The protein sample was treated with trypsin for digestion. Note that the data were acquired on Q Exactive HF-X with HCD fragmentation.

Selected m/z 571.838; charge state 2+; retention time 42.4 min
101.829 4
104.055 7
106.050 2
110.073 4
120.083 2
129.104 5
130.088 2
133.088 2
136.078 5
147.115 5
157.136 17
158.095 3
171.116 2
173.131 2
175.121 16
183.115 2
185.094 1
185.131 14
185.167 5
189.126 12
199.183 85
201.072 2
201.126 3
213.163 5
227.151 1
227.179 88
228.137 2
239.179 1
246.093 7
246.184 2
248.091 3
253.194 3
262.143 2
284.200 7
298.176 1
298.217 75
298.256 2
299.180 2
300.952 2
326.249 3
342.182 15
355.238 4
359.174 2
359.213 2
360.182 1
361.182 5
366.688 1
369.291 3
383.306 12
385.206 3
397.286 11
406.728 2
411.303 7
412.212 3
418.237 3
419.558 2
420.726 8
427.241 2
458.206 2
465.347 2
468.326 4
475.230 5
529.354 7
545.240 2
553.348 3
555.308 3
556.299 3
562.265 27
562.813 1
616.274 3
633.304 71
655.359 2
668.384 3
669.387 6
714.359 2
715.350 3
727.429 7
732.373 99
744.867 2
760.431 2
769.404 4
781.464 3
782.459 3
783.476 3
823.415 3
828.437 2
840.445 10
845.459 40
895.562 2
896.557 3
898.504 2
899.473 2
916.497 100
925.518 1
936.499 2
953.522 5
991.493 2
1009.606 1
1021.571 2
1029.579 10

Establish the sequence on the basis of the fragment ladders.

The 2+ precursor ion, m/z 571.838, has neutral mass 1141.661 Da.

y fragments, read from the C-terminus, starting with one water and one proton (19.018):
y1 175.121: +156.103 = R
y ion 475.230: +300.109 = a gap that could be H + Y, or N + W
y ion 562.265: +87.035 = S
y ion 633.304: +71.039 = A
y ion 732.373: +99.069 = V
y ion 845.459: +113.086 = L/I
y ion 916.497: +71.038 = A
y ion 1029.579: +113.082 = L/I
From the final y ion to the full peptide (MH+): 113.09 = L/I

Start at 1.007 (a proton) and follow the b series from the N-terminus:
b2 227.179: +226.172 = possibly L/I + L/I
b3 298.217: +71.038 = A
b4 411.303: +113.086 = L/I

That gives LLALVAS{300.109}R; these steps do not settle the rest. Any L could be I.

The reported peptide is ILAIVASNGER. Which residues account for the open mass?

NGE accounts for the 300.109 gap (calc. 300.107).
The whole peptide comes to 1141.646 Da, against 1141.661 measured.

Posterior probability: 0.99
Peak annotations: y9 916.497; y7 732.373; b2 227.179; a2 199.183; b3 298.217; y6 633.304; y8 845.459; y5 562.265; int(LA-CO) 157.136; y1 175.121; int(LA) 185.131; a4 383.306; int(LAIV) 397.286; y10 1029.579; int(AIV) 284.200; b4 411.303; y4 475.230; int(IV) 213.163; int(IV-CO) 185.167; int(AIVA) 355.238; y7-NH3 715.350; y6-NH3 616.274; y1-NH3 158.095; y9-NH3 899.473; y7-H2O 714.359; int(VA) 171.116; y4-NH3 458.206; y8-NH3 828.437; y5-NH3 545.240; y7(2+) 366.688